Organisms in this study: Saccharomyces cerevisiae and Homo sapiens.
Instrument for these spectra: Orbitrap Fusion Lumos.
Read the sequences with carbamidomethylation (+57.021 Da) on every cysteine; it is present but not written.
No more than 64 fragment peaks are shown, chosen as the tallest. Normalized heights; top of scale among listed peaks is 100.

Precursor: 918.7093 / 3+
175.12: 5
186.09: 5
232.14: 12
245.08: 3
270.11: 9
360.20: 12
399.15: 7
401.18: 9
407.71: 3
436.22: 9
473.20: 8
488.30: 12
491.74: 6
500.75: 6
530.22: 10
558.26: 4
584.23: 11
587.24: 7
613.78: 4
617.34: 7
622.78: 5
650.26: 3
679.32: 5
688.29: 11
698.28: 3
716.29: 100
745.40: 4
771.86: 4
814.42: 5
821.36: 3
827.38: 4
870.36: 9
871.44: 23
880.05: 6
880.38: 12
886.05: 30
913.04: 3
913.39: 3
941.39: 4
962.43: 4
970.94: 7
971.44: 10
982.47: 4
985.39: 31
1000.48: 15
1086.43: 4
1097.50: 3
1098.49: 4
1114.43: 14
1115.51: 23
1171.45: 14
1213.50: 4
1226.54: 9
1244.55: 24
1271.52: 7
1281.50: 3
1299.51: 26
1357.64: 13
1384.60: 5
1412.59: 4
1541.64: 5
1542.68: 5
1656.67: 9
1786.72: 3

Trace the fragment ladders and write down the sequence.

The precursor ion at m/z 918.7093 carries charge 3+, so its neutral mass is 2753.106 Da.

Reading the y ions from the C-terminus, with water plus a proton (19.018) as the start:
y1 175.12: +156.10 = R
y2 232.14: +57.02 = G
y3 360.20: +128.06 = Q
y4 488.30: +128.10 = K
y5 617.34: +129.04 = E
y6 745.40: +128.06 = Q
y 1213.50: +468.10 = residues not identified by this step
What is left from the last y ion to MH+: 1540.61 = residues not identified by this step

b-ion series, N-terminus onward, starting at 1.007 (a proton):
b 401.18: +400.17 = residues not identified by this step
b 530.22: +129.04 = E
b 587.24: +57.02 = G
b 716.29: +129.05 = E
b 870.36: +154.07 = a mass that would fit G + P
b 985.39: +115.03 = D
b 1114.43: +129.04 = E
b 1171.45: +57.02 = G
b 1299.51: +128.06 = Q
b 1412.59: +113.08 = L/I
b 1541.64: +129.05 = E
b 1656.67: +115.03 = D

Given the precursor mass, the b ion at 1656.67 and the y ion at 745.40 break bonds that are 353.05 apart: residues not identified by this step

Partial sequence: [400.17 Da]EGE[154.07 Da]DEGQLED[353.05 Da]QEKQGR. I and L are not distinguished.

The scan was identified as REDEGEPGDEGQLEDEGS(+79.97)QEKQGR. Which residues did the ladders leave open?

The gap of 400.17 is RED, calculated 400.171.
The gap of 154.07 is PG, calculated 154.074.
The gap of 353.05 is EGS(+79.97), calculated 353.062.
Total: 2753.105 Da calculated, 2753.106 Da from the precursor.

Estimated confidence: very high
Fragment matches: 175.12 [y1], 232.14 [y2], 360.20 [y3], 488.30 [y4], 617.34 [y5], 745.40 [y6], 1213.50 [y10], 401.18 [b3], 530.22 [b4], 587.24 [b5], 716.29 [b6], 870.36 [b8], 985.39 [b9], 1114.43 [b10], 1171.45 [b11], 1299.51 [b12], 650.26 [b12²⁺], 1412.59 [b13], 1541.64 [b14], 1656.67 [b15], 814.42 [y7-H3PO4], 407.71 [y7-H3PO4²⁺], 871.44 [y8-H3PO4], 436.22 [y8-H3PO4²⁺], 1000.48 [y9-H3PO4], 500.75 [y9-H3PO4²⁺], 1115.51 [y10-H3PO4], 558.26 [y10-H3PO4²⁺], 1244.55 [y11-H3PO4], 622.78 [y11-H3PO4²⁺], 1357.64 [y12-H3PO4], 679.32 [y12-H3PO4²⁺], 771.86 [y14-H3PO4²⁺], 970.94 [y18-H3PO4²⁺], 698.28 [b6-H2O], 1281.50 [b12-H2O], 688.29 [a6], 1086.43 [a10], 1271.52 [a12], 1384.60 [a13], 886.05 [precursor-H3PO4³⁺], 913.04 [precursor-NH3³⁺], 186.09 [internal-GQ], 245.08 [internal-ED], 270.11 [internal-PGD], 399.15 [internal-EPGD], 584.23 [internal-PGDEGQ], 913.39 [precursor-NH3³⁺ M+1], 971.44 [y18-H3PO4²⁺ M+1]